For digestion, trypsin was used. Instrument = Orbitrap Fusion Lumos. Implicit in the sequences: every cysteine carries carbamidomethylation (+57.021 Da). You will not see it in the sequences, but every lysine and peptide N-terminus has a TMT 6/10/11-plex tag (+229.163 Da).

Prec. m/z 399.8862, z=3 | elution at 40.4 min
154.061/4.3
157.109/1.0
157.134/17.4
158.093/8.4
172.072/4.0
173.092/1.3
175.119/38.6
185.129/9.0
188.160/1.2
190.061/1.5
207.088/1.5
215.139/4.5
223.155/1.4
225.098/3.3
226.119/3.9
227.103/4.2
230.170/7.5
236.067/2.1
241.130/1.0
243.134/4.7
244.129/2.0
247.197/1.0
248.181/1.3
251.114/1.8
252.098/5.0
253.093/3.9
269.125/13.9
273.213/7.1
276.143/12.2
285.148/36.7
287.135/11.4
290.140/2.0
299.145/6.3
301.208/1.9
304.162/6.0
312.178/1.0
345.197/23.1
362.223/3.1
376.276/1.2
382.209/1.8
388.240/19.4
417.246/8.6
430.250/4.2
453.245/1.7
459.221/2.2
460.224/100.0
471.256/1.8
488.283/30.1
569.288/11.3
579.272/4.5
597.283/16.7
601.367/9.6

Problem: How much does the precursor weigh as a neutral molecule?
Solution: 1196.637 Da, obtained as 3 × (m/z − 1.00728).

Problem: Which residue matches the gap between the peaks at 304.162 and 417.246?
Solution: gap=113.084; residue=leucine or isoleucine (L/I); residue mass=113.084

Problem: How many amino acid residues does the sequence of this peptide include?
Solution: A total of 8 residues.

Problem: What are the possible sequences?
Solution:
1) DN(deam)HLAIER [99%]

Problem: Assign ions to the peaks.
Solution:
175.119  y1
304.162  y2
417.246  y3
488.283  y4
601.367  y5
345.197  b1
460.224  b2
597.283  b3
299.145  b3++
157.109  y1-H2O
158.093  y1-NH3
287.135  y2-NH3
471.256  y4-NH3
579.272  b3-H2O
290.140  b3-H2O++
569.288  a3
157.134  int. LA-CO
185.129  int. LA
215.139  int. IE-CO
225.098  int. N(deam)H-CO
243.134  int. IE
253.093  int. N(deam)H
230.170  intact tag

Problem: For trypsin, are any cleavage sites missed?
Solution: No.

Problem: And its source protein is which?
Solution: Band 4.1-like protein 1 (Epb41l1, Q9Z2H5), residues 596 to 603.

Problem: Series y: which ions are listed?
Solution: y1, y2, y3, y4 and y5.

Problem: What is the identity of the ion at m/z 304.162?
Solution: For m/z 304.162, the assignment is y2: the last 2 residues (ER), charge 1+.